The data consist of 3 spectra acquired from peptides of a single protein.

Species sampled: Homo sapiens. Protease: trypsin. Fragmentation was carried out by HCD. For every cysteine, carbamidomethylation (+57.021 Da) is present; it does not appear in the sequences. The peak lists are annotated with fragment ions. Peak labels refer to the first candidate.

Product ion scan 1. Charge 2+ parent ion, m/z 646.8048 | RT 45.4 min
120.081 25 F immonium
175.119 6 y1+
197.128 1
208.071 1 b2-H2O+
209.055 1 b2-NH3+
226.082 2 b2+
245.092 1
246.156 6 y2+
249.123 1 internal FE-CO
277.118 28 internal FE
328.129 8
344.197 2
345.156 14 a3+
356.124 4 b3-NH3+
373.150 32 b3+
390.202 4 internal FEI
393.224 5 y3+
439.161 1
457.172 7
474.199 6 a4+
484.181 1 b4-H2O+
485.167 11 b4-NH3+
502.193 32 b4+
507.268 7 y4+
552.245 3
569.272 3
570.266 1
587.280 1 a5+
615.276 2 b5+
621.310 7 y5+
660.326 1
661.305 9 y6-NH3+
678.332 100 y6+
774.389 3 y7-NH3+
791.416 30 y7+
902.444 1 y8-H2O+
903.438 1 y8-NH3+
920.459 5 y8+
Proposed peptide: (-17.03)-QNFEIGNNFAR
Probability: 0.99
Also possible: nothing close

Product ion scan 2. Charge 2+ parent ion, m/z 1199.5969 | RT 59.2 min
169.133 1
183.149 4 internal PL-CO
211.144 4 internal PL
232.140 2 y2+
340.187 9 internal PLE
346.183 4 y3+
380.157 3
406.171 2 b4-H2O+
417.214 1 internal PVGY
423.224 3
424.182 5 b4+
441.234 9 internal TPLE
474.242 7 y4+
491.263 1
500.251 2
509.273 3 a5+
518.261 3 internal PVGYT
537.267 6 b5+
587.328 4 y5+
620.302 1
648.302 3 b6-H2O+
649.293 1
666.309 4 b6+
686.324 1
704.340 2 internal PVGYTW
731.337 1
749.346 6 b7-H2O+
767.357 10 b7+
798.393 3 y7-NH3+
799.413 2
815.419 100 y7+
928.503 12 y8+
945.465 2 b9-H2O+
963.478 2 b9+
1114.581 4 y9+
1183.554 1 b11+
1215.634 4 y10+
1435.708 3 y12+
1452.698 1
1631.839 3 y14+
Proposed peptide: (-17.03)-QNTPLETPVGYTWIPMLQNGR
Probability: 0.99
Also possible: nothing close

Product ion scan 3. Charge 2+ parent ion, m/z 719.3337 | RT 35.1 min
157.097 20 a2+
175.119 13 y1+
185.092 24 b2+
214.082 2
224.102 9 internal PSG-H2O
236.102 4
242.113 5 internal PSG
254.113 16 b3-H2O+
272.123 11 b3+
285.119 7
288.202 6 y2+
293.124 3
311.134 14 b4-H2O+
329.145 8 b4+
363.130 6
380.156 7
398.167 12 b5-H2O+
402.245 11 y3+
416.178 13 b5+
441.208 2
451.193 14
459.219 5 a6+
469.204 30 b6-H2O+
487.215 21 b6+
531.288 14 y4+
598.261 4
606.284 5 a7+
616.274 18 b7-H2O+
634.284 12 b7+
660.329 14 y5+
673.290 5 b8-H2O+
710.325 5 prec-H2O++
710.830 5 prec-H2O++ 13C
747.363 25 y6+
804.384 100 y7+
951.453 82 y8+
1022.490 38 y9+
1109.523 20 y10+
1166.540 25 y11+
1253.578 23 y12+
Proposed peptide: SPSGSAFGSQ(+0.98)ENLR
Probability: 0.99
Also possible: nothing close

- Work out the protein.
  Dedicator of cytokinesis protein 7 (DOCK7, Q96N67).